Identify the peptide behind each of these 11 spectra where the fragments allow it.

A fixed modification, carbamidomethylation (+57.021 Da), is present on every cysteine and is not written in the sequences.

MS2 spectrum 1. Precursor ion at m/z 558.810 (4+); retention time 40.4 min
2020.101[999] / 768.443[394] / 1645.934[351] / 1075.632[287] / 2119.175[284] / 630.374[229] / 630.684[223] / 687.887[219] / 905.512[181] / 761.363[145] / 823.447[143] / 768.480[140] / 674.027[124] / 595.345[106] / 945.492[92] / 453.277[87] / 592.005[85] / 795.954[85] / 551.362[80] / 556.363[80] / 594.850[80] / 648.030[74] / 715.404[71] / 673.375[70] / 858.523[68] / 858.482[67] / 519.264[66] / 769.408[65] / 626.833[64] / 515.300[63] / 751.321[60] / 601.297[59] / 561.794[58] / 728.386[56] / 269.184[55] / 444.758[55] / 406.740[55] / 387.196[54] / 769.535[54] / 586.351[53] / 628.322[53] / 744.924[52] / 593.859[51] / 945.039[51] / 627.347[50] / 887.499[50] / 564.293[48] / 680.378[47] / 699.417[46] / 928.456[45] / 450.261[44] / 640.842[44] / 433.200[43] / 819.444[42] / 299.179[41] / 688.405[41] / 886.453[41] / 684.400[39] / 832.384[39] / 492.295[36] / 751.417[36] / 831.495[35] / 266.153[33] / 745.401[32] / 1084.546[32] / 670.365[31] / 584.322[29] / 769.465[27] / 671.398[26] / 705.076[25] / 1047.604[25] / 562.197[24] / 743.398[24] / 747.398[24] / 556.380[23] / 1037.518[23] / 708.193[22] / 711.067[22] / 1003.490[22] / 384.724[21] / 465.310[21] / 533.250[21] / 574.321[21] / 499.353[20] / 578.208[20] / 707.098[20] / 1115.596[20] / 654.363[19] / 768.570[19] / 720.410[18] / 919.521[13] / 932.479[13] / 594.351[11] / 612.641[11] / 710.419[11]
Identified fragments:
* 556.363 = y5
* 671.398 = y6 +D
* 768.443 = y7 +P
* 384.724 = y7 2+
* 905.512 = y8 +H
* 1075.632 = y10 +GL
* 594.850 = y11 2+ +I
* 630.374 = y12 2+ +A
* 687.887 = y13 2+ +D
* 1645.934 = y16 +GTL
* 823.447 = y16 2+
* 887.499 = y17 2+ +K
* 592.005 = y17 3+
* 945.039 = y18 2+ +D
* 2020.101 = y19 +M
* 674.027 = y19 3+
* 2119.175 = y20 +V
* 745.401 = b7
* 858.482 = b8 +L
* 654.363 = y6-NH3
* 751.417 = y7-NH3
* 728.386 = b7-NH3
Likeliest peptide: LVMDKGTLDAIGLHPDGPVKR
Certainty: near certain, 99%
Calculated monoisotopic mass: 2231.2096 Da | Bond coverage: 14 of 20

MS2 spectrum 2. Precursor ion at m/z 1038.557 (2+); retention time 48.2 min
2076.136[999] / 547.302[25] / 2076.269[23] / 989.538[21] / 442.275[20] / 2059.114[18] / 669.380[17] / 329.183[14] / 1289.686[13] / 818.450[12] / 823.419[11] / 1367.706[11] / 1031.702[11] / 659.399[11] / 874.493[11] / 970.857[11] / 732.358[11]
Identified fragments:
* 989.538 = y10
* 1289.686 = y13 +SNV
* 329.183 = b3 +NTL
* 442.275 = b4 +L
Likeliest peptide: NTLLIMTSNVGSSVIEKGGR
Certainty: toss-up, 60%

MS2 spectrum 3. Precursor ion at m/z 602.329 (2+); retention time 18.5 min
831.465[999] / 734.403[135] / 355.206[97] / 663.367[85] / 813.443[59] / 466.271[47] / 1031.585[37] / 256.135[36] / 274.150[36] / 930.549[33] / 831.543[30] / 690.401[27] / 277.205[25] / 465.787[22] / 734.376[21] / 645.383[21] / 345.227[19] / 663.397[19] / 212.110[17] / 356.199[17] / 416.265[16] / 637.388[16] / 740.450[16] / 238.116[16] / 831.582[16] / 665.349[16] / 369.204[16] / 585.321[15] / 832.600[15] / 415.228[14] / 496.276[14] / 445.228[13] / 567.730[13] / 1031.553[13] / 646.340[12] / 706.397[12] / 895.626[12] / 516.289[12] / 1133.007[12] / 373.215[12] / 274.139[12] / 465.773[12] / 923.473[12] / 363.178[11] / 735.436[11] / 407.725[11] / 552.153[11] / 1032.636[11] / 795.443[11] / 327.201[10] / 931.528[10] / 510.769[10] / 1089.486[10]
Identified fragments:
* 663.367 = y5
* 734.403 = y6 +A
* 831.465 = y7 +P
* 465.773 = y8 2+ +V
* 1031.553 = y9 +T
* 516.289 = y9 2+
* 274.139 = b3 +TAT
* 373.215 = b4 +V
* 646.340 = y5-NH3
* 813.443 = y7-H2O
* 407.725 = y7-NH3 2+
* 256.135 = b3-H2O
* 355.206 = b4-H2O
Likeliest peptide: TATVPASLCKR
Certainty: near certain, 99%
Calculated monoisotopic mass: 1202.6441 Da | Bond coverage: 5 of 10

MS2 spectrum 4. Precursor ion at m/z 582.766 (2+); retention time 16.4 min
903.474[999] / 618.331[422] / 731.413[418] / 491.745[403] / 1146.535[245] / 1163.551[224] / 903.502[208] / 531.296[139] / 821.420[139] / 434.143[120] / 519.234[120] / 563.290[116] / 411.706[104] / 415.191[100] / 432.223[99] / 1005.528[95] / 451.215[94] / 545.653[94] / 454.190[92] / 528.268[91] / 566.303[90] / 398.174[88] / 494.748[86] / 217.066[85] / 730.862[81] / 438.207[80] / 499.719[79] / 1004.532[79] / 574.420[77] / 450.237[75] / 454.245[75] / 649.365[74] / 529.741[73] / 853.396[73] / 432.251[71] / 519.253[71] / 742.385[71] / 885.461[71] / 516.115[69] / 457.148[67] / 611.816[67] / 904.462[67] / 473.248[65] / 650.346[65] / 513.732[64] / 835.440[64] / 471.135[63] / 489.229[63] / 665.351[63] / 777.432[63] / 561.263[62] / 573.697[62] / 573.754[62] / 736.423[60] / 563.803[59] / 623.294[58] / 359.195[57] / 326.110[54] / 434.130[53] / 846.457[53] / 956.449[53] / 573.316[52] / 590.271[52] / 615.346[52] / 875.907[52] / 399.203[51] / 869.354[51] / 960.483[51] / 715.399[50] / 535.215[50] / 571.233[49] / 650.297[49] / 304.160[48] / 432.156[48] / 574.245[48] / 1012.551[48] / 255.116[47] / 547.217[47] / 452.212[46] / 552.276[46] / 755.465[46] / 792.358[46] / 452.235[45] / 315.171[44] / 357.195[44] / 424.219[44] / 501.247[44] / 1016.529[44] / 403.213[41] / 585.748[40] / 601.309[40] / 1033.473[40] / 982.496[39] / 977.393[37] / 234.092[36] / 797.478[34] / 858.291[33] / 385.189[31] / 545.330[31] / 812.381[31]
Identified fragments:
* 304.160 = y2 +ER
* 432.223 = y3 +Q
* 531.296 = y4 +V
* 618.331 = y5 +S
* 731.413 = y6 +L
* 903.474 = y8 +GD
* 452.235 = y8 2+
* 434.130 = b4
* 547.217 = b5 +L
* 415.191 = y3-NH3
* 601.309 = y5-NH3
* 357.195 = y6-H2O 2+
* 885.461 = y8-H2O
* 234.092 = a2
* 573.754 = parent-H2O 2+
* 574.245 = parent-NH3 2+
Likeliest peptide: CTGDLSVQER
Certainty: near certain, 99%
Calculated monoisotopic mass: 1163.5241 Da | Bond coverage: 6 of 9

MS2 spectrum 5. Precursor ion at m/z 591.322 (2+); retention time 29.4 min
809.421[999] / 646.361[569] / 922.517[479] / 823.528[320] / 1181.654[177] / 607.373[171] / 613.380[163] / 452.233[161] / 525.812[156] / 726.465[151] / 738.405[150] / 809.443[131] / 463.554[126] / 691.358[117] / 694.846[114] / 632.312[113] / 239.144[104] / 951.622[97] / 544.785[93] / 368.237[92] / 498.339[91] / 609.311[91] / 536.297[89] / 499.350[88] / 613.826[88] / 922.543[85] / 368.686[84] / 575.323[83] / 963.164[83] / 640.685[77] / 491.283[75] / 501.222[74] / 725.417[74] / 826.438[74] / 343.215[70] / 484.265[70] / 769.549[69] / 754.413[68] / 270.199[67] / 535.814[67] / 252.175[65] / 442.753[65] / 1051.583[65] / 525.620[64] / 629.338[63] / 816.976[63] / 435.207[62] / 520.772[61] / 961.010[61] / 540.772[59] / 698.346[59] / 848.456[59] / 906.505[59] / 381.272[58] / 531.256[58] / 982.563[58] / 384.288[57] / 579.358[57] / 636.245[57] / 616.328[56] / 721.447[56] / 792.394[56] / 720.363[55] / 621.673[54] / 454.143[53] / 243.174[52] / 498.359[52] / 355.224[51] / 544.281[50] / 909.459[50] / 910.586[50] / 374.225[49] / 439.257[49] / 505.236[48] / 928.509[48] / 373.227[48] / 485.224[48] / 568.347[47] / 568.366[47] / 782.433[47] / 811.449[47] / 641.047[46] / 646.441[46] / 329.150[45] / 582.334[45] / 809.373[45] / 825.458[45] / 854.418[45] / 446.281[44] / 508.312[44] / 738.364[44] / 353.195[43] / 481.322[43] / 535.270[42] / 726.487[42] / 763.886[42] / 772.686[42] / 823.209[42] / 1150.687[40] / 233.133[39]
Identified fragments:
* 446.281 = y4
* 575.323 = y5 +E
* 646.361 = y6 +A
* 809.421 = y7 +Y
* 922.517 = y8 +L
* 525.812 = y9 2+ +K
* 373.227 = b3 +MKL
* 536.297 = b4 +Y
* 368.686 = b6 2+ +AE
* 629.338 = y6-NH3
* 792.394 = y7-NH3
* 355.224 = b3-H2O
* 582.334 = parent-H2O 2+
* 1181.654 = parent
Likeliest peptide: MKLYAESLAR
Certainty: near certain, 99%
Calculated monoisotopic mass: 1180.6274 Da | Bond coverage: 6 of 9

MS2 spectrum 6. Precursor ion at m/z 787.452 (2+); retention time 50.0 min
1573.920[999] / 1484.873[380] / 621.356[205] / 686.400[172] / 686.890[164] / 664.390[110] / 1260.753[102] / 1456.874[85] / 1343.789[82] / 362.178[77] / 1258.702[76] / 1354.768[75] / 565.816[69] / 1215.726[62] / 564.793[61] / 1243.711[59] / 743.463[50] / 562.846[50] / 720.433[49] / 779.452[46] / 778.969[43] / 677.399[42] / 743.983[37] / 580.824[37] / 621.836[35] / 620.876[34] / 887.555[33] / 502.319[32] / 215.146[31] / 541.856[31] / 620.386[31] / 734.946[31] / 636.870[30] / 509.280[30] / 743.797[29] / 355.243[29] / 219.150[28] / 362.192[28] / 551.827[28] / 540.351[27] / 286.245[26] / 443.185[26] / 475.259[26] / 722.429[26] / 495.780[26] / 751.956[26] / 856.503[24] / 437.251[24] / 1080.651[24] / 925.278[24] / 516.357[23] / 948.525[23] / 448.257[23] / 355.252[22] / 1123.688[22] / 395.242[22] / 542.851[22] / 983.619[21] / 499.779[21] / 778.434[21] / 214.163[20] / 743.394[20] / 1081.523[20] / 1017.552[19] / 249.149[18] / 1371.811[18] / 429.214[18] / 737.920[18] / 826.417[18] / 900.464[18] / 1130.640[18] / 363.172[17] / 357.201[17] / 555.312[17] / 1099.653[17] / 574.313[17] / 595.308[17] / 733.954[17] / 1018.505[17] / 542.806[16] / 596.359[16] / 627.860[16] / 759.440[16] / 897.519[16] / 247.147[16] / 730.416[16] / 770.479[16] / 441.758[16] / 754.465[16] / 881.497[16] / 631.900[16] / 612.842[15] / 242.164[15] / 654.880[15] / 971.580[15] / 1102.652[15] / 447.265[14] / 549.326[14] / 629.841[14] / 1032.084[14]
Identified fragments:
* 686.400 = y6
* 971.580 = y8 +RE
* 1099.653 = y9 +K
* 664.390 = y11 2+ +DI
* 737.920 = y12 2+ +F
* 247.147 = b2 +VF
* 362.178 = b3 +D
* 475.259 = b4 +I
* 759.440 = b6 +KR
* 1017.552 = b8 +EE
* 509.280 = b8 2+
* 1130.640 = b9 +L
* 565.816 = b9 2+
* 1243.711 = b10 +L
* 1484.873 = b12 +QL
* 540.351 = y5-NH3
* 1354.768 = b11-NH3
* 677.399 = b11-H2O 2+
* 219.150 = a2
* 447.265 = a4
* 1215.726 = a10
* 1456.874 = a12
* 778.434 = parent-H2O 2+
* 1573.920 = parent
Likeliest peptide: VFDIKREELLQLA
Certainty: near certain, 99%
Calculated monoisotopic mass: 1572.8875 Da | Bond coverage: 11 of 12

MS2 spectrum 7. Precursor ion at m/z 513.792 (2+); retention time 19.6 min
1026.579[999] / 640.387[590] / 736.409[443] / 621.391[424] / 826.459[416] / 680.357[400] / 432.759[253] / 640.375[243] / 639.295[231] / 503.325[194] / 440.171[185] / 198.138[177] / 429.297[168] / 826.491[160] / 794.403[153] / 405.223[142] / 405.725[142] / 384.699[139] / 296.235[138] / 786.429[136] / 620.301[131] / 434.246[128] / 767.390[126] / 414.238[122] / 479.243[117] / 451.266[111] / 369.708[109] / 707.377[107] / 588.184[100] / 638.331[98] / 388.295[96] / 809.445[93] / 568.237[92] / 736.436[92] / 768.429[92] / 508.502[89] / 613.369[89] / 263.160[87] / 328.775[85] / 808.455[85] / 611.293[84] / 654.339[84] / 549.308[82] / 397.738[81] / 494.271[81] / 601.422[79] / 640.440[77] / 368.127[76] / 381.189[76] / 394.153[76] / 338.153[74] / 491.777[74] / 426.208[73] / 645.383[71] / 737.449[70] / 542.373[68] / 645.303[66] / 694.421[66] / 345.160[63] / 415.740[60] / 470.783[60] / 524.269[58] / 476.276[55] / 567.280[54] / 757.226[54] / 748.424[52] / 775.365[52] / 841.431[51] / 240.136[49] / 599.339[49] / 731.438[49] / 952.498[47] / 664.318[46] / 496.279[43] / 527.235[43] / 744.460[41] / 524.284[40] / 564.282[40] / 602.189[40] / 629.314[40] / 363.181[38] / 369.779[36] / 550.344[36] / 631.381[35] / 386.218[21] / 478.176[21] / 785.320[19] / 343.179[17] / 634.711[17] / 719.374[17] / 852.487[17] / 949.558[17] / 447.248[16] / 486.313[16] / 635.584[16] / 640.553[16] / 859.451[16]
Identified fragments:
* 388.295 = y3 +KLK
* 503.325 = y4 +D
* 640.375 = y5 +H
* 826.459 = y6 +W
* 524.269 = b4
* 639.295 = b5 +D
* 767.390 = b6 +K
* 808.455 = y6-H2O
* 809.445 = y6-NH3
* 405.223 = y6-NH3 2+
* 1026.579 = parent
* 405.725 = y6-NH3 2+ M+1
Likeliest peptide: SLWHDKLK
Certainty: near certain, 99%
Calculated monoisotopic mass: 1025.5658 Da | Bond coverage: 5 of 7

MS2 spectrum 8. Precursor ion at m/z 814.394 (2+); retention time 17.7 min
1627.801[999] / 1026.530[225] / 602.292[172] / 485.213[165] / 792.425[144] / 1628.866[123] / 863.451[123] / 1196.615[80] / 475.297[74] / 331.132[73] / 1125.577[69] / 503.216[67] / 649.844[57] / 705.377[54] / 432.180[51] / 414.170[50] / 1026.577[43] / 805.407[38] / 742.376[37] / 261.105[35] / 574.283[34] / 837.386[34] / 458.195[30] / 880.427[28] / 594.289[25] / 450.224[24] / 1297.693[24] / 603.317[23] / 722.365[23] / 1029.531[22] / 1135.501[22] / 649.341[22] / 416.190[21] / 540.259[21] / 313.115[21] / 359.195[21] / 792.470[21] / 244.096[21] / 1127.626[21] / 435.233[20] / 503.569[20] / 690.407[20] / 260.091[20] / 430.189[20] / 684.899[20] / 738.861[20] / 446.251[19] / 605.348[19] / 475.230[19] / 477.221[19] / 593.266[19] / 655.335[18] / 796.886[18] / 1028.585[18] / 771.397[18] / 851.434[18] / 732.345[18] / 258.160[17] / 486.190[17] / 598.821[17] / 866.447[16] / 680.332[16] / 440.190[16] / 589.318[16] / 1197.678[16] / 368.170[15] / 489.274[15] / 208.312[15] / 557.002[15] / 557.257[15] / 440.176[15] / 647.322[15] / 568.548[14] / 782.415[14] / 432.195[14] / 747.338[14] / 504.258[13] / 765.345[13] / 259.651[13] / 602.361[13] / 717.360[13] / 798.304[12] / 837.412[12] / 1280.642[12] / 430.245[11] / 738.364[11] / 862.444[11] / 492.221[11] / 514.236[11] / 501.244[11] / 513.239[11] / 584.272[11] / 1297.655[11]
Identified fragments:
* 475.297 = y4
* 705.377 = y6 +TE
* 792.425 = y7 +S
* 863.451 = y8 +A
* 1026.530 = y9 +Y
* 1125.577 = y10 +V
* 1196.615 = y11 +A
* 598.821 = y11 2+
* 1297.655 = y12 +T
* 649.341 = y12 2+
* 742.376 = y14 2+ +DA
* 260.091 = b3 +SGD
* 331.132 = b4 +A
* 432.180 = b5 +T
* 503.216 = b6 +A
* 602.292 = b7 +V
* 765.345 = b8 +Y
* 1280.642 = y12-NH3
* 313.115 = b4-H2O
* 414.170 = b5-H2O
* 485.213 = b6-H2O
* 584.272 = b7-H2O
* 747.338 = b8-H2O
* 1135.501 = b12-H2O
* 732.345 = b15-H2O 2+
* 805.407 = parent-H2O 2+
* 1627.801 = parent
* 244.096 = int(GDA)
* 359.195 = int(TEK)
Likeliest peptide: SGDATAVYASTEKAEK
Certainty: near certain, 99%
Calculated monoisotopic mass: 1626.7737 Da | Bond coverage: 10 of 15

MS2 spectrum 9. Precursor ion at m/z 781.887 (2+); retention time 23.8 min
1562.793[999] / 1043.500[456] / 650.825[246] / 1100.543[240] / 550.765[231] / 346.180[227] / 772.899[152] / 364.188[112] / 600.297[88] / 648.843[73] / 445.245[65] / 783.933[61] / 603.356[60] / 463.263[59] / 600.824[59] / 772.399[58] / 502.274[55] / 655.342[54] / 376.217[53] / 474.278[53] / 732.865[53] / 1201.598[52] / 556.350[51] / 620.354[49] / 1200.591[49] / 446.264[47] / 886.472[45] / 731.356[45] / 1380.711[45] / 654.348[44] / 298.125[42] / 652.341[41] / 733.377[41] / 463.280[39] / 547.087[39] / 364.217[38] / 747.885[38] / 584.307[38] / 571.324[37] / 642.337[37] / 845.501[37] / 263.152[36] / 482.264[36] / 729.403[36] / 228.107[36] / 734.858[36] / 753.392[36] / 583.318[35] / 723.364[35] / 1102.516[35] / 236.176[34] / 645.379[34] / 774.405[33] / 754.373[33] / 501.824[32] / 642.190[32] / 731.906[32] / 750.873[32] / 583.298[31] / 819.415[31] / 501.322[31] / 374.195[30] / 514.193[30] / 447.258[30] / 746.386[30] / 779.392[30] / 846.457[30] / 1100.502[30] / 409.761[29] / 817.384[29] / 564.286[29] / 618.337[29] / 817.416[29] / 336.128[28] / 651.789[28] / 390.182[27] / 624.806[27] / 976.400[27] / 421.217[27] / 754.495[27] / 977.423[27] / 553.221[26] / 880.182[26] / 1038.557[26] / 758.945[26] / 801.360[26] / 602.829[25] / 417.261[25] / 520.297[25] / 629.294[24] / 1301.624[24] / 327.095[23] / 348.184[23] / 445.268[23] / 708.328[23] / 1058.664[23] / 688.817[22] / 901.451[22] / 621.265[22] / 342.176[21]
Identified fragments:
* 583.298 = y5
* 654.348 = y6 +A
* 817.384 = y7 +Y
* 1043.500 = y9 +PE
* 1100.502 = y10 +G
* 550.765 = y10 2+
* 600.297 = y11 2+ +V
* 650.825 = y12 2+ +T
* 364.188 = b3 +VYT
* 463.263 = b4 +V
* 746.386 = b7 +GPE
* 346.180 = b3-H2O
* 445.245 = b4-H2O
* 502.274 = b5-H2O
* 772.899 = parent-H2O 2+
Likeliest peptide: VYTVGPEYAHAEAR
Certainty: very likely, 90%
Calculated monoisotopic mass: 1561.7525 Da | Bond coverage: 7 of 13

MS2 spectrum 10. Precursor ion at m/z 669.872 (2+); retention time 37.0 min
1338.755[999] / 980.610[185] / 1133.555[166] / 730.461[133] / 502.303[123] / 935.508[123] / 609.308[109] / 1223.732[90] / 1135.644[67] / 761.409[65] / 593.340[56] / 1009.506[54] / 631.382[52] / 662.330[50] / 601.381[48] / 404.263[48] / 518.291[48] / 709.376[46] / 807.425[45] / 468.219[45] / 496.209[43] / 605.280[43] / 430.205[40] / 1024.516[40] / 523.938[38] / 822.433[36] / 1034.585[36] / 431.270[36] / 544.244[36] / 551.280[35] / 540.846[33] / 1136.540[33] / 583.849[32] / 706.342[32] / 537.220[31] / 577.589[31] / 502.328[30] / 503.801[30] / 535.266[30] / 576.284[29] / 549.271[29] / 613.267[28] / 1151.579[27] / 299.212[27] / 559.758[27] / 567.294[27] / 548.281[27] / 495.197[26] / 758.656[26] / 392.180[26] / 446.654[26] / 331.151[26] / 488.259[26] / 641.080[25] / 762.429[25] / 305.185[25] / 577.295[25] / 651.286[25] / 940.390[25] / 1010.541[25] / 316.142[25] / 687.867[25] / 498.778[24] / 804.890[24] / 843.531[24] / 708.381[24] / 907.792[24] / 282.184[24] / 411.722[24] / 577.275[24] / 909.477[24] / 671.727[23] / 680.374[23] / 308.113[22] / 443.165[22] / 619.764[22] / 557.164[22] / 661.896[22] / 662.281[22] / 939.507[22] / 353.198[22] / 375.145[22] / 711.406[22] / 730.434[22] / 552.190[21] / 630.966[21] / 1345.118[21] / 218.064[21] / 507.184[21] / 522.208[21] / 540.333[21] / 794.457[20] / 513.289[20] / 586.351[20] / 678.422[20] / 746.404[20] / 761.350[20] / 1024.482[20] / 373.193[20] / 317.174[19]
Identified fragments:
* 305.185 = y3 +TGK
* 631.382 = y6 +NIV
* 730.434 = y7 +V
* 843.531 = y8 +I
* 980.610 = y9 +H
* 540.333 = y10 2+ +V
* 583.849 = y11 2+ +S
* 1223.732 = y12 +G
* 496.209 = b5
* 609.308 = b6 +I
* 708.381 = b7 +V
* 822.433 = b8 +N
* 935.508 = b9 +I
* 1034.585 = b10 +V
* 680.374 = a7
* 1338.755 = parent
Likeliest peptide: DGSVHIVNIVTGK
Certainty: very likely, 90%
Calculated monoisotopic mass: 1337.7303 Da | Bond coverage: 10 of 12

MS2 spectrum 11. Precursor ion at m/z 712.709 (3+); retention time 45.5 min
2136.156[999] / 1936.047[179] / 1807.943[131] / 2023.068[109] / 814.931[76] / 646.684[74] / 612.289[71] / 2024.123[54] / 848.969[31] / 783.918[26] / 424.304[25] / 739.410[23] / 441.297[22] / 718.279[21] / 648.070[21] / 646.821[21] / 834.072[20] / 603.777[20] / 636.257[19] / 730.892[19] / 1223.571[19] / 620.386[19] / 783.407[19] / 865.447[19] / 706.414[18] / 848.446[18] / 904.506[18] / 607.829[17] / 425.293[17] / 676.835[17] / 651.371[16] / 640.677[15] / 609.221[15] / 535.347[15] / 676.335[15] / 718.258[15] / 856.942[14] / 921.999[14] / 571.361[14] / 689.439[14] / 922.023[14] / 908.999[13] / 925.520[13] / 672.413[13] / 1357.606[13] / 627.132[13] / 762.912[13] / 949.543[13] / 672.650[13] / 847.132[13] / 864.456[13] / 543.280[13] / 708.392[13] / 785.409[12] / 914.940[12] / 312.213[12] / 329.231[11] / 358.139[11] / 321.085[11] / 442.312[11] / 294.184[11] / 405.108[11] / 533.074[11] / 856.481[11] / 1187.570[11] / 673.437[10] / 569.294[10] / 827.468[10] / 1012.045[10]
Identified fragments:
* 294.184 = y2 +FK
* 1223.571 = y10
* 612.289 = y10 2+
* 676.335 = y11 2+ +K
* 783.407 = y13 2+ +TL
* 1807.943 = y15 +LE
* 1936.047 = y16 +K
* 2023.068 = y17 +S
* 1012.045 = y17 2+
* 442.312 = b4
* 571.361 = b5 +E
* 814.931 = b14 2+
* 865.447 = b15 2+ +T
* 921.999 = b16 2+ +L
* 603.777 = y10-NH3 2+
* 424.304 = b4-H2O
* 856.942 = b15-NH3 2+
* 2136.156 = parent
* 676.835 = y11 2+ M+1
Likeliest peptide: ISKLETLKPCEDVDTLFK
Certainty: very likely, 90%
Calculated monoisotopic mass: 2135.1184 Da | Bond coverage: 10 of 17

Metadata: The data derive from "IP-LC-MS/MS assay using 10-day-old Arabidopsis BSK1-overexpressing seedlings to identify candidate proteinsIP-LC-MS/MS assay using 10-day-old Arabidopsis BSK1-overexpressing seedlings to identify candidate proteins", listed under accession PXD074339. The sample under study is from Arabidopsis thaliana. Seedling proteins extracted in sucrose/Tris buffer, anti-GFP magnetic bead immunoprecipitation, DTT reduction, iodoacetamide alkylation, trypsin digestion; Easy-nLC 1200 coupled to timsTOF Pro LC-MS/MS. Sample details: material: seedlings; time: 10 days; extract: anti-GFP immunoprecipitation. Proteolysis was carried out with trypsin. How were the spectra acquired? On timsTOF Pro, using CID.